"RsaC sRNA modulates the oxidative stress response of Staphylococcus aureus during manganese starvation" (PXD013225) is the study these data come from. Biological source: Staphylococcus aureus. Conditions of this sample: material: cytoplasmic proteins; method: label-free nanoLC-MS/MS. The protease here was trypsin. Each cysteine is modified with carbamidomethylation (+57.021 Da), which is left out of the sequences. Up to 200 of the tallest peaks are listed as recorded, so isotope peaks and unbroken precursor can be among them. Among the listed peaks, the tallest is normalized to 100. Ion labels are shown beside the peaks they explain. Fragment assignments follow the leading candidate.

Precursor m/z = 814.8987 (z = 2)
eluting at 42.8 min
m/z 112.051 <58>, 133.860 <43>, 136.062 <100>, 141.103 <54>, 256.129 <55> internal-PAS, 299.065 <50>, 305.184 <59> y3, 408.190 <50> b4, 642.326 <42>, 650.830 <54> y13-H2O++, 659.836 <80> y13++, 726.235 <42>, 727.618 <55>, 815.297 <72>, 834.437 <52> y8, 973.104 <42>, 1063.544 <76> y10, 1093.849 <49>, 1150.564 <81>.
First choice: (-17.03)-QQAPASTQTTQQASAK
Confidence in the match: 90%
Lower-ranked matches: nothing close
Modifications: cyclisation to pyroglutamate on the N-terminus
Chemical formula: C66H109N21O27
Calculated mass: 1627.7802 Da
Share of listed intensity explained: 38%
Bonds covered: 5 of 15
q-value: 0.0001
Residues the ladder does not order: Q1-A3, A5-S6, T7-Q8, T9-A13, S14-K16